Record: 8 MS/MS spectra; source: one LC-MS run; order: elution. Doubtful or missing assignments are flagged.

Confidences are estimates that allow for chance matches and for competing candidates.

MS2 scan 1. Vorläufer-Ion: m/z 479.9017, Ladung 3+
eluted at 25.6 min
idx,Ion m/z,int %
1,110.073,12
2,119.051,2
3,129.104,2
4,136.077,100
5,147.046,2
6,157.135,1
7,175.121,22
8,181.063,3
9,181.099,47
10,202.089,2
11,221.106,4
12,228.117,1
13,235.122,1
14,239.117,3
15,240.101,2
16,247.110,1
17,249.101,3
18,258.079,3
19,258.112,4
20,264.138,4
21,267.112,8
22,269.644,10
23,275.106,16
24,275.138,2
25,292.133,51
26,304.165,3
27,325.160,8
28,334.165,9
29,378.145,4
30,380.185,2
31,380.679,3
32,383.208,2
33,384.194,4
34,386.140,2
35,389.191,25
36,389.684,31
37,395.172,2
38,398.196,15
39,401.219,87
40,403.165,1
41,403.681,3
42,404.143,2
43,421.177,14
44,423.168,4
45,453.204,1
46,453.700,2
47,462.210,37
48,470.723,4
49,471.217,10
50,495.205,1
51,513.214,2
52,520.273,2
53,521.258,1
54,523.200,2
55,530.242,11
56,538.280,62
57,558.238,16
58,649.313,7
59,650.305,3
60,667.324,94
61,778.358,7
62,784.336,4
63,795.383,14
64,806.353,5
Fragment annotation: nothing assigned
Shortlist: unassigned
Measured neutral mass: 1436.683 Da

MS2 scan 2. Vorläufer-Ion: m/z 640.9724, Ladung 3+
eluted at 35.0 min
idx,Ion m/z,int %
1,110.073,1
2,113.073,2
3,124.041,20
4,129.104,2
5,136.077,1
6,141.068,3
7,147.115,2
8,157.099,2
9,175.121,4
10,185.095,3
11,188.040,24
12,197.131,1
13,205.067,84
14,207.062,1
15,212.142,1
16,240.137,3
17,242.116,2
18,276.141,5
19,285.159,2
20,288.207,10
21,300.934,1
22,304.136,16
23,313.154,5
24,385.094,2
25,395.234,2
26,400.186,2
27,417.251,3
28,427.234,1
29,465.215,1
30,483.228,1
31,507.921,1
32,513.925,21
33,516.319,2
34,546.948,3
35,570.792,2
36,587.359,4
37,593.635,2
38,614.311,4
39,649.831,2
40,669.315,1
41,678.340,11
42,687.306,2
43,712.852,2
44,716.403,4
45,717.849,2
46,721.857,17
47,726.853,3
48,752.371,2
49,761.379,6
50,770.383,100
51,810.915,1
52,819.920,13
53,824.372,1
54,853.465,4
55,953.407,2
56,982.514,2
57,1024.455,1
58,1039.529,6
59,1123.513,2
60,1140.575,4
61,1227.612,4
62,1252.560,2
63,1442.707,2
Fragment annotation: nothing assigned
Shortlist: unassigned
Measured neutral mass: 1919.895 Da

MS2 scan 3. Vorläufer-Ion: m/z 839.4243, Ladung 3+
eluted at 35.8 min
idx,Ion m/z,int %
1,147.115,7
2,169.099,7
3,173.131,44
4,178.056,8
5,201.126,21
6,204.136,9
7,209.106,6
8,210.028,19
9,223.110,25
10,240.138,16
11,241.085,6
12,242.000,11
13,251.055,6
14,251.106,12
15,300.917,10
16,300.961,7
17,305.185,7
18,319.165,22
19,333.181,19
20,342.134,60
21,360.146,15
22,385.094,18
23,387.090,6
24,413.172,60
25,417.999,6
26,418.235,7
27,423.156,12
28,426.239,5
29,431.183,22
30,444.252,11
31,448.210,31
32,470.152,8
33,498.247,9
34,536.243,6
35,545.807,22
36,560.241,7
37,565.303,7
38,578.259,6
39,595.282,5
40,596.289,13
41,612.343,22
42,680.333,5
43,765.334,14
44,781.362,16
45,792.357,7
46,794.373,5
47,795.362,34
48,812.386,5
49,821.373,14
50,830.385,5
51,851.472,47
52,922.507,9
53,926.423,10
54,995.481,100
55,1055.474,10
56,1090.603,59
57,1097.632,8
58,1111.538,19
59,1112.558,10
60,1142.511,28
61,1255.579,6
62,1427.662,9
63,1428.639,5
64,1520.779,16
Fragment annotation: nothing assigned
Shortlist: not identified
Measured neutral mass: 2515.251 Da

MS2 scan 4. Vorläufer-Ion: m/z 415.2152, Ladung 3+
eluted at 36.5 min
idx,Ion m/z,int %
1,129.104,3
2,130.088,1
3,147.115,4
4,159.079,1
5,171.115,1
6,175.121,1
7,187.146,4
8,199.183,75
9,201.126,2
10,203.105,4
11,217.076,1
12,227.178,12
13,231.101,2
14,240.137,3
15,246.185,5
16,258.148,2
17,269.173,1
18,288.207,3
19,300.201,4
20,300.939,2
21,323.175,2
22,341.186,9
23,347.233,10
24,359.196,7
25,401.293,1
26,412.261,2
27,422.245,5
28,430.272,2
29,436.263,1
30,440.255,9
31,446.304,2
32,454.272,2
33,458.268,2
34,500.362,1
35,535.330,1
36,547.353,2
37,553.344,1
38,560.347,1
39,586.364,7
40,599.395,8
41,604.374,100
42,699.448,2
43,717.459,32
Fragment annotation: nothing assigned
Shortlist: no reliable match
Measured neutral mass: 1242.624 Da

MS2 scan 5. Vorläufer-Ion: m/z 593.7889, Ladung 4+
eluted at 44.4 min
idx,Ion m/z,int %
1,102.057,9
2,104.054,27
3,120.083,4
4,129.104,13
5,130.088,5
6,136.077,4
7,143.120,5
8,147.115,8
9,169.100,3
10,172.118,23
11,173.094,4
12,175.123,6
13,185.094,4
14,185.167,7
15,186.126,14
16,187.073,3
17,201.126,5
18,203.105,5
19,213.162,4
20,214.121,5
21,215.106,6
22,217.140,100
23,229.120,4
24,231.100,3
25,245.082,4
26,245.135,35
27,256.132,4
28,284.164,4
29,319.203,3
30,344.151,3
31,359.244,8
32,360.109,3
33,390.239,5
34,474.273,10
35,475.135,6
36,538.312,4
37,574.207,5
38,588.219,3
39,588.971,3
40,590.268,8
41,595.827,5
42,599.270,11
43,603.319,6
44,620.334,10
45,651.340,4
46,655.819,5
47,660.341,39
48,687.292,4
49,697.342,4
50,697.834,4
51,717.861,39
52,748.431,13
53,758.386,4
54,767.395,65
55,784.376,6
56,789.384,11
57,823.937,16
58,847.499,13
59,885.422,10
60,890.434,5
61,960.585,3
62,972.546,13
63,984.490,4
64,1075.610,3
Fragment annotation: 175.12 (y1); 359.24 (y3); 474.27 (y4); 603.32 (y5); 660.34 (y6); 789.38 (y7); 890.43 (y8); 599.27 (b10^2+); 655.82 (b11^2+); 885.42 (b16^2+); 590.27 (b10-H2O^2+); 102.06 (a1); 104.05 (immonium M)
Shortlist:
1) EQHKDIEMDAITATEGEDAIR - 90%
Bond coverage: 9 of 20
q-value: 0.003
Measured neutral mass: 2371.126 Da
Likely co-fragmented peptide: MLVDEDDIVKTEATAK (3+), giving 147.12 (y1); 245.14 (b2); 319.20 (y3); 390.24 (y4); 620.33 (y6); 748.43 (y7); 847.50 (y8); 960.59 (y9); 1075.61 (y10)

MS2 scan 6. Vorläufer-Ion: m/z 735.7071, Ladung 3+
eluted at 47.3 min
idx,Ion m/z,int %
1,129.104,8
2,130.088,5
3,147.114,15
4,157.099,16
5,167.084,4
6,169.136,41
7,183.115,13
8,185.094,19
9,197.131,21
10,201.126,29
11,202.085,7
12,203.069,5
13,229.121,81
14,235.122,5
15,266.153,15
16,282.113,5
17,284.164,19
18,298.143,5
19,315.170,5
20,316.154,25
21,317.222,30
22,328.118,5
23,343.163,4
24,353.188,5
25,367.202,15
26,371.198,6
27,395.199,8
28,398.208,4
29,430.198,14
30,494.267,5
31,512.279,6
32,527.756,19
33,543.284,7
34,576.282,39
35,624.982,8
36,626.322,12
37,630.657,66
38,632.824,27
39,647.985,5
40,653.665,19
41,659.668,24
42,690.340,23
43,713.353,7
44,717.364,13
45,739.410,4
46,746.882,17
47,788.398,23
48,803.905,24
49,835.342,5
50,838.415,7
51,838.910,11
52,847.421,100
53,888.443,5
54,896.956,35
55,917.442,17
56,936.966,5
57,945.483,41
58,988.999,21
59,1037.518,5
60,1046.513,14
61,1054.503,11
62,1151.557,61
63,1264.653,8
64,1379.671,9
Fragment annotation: nothing assigned
Shortlist: none found
Measured neutral mass: 2204.099 Da

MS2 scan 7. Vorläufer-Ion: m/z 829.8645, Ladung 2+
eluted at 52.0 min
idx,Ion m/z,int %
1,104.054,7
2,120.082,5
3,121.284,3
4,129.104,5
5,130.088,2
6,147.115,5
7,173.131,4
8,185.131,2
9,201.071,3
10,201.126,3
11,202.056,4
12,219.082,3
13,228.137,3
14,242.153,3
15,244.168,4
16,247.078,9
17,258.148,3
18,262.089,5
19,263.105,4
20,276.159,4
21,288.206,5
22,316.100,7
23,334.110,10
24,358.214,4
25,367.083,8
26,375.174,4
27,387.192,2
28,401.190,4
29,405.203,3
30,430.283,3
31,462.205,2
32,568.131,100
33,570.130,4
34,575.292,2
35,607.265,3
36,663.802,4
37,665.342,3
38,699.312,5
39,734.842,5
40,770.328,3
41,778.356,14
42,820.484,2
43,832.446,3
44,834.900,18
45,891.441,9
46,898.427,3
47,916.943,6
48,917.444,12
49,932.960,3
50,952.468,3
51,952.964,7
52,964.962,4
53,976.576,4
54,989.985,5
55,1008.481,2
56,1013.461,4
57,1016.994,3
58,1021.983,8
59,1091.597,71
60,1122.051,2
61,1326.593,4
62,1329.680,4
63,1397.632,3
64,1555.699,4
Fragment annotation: nothing assigned
Shortlist: unidentified
Measured neutral mass: 1657.714 Da

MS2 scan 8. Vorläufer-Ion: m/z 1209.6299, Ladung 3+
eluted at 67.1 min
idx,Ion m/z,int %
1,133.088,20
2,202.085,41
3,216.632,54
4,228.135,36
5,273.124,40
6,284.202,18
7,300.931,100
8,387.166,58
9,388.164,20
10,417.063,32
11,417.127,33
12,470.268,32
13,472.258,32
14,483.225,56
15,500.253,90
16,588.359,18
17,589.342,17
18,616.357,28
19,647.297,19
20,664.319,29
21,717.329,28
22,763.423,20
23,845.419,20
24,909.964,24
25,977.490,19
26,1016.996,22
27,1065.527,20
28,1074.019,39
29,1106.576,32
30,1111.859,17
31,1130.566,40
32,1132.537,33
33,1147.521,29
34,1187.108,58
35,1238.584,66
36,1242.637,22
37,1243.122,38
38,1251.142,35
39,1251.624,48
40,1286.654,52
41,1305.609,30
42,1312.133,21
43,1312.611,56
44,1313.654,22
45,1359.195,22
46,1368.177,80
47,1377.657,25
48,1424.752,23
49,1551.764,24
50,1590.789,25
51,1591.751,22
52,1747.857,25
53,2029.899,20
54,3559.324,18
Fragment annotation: nothing assigned
Shortlist: no peptide assigned
Measured neutral mass: 3625.868 Da

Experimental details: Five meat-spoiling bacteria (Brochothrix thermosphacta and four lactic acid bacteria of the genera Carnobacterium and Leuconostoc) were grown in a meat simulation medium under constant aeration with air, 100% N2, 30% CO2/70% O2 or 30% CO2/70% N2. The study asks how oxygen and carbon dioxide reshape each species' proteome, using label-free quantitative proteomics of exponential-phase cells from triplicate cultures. Sample details: material: bacterial cells; medium: meat simulation medium; time: exponential growth phase. Proteolytic enzyme: trypsin. Instrument: Q Exactive HF-X (fragmentation by HCD).